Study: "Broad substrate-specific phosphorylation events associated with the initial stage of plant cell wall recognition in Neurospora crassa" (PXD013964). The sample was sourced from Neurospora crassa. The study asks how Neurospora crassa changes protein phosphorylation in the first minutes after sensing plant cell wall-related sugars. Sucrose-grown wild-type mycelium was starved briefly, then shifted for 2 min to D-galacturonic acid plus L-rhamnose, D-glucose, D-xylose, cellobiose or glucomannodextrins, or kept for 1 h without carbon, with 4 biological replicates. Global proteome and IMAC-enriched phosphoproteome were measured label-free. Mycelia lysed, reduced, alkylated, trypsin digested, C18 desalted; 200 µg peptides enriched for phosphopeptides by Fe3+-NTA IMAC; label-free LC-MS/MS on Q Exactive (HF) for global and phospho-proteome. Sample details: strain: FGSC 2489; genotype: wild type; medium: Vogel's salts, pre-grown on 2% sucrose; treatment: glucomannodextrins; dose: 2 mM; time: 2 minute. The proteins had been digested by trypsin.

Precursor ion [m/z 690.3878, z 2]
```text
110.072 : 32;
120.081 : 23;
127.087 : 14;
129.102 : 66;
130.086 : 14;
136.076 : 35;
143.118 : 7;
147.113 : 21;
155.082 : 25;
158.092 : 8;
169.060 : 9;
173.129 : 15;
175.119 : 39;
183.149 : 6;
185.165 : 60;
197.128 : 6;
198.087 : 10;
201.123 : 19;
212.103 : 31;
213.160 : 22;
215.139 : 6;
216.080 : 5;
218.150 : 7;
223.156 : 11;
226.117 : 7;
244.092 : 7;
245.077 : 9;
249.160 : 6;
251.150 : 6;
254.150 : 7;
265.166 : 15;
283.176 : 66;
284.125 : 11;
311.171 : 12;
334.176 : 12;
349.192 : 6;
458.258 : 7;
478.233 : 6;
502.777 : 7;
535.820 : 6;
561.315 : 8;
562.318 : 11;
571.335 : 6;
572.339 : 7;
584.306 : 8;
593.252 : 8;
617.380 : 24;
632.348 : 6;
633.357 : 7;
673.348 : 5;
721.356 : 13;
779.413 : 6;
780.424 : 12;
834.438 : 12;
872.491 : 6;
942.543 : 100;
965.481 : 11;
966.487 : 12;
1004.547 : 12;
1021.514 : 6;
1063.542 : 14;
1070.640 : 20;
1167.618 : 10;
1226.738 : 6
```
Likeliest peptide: LVYGLLKDEMAK (99%)
Modified residues: none | Molecular formula: C63H106N14O18S | Calculated mass: 1378.7530 Da | Bonds covered: 8 of 11 | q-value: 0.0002 | Taxon: Neurospora crassa | Measured neutral mass: 1378.761 Da | Residues whose order the peaks leave open: L1-V2, G4-L5, K7-D8
Assignments: 147.113: y1, 218.150: y2, 349.192: y3, 478.233: y4, 721.356: y6, 834.438: y7, 1004.547: y9, 502.777: y9^2+, 1167.618: y10, 584.306: y10^2+, 213.160: b2, 129.102: y1-H2O, 130.086: y1-NH3, 201.123: y2-NH3, 185.165: a2, 334.176: int YGL, 136.076: immonium Y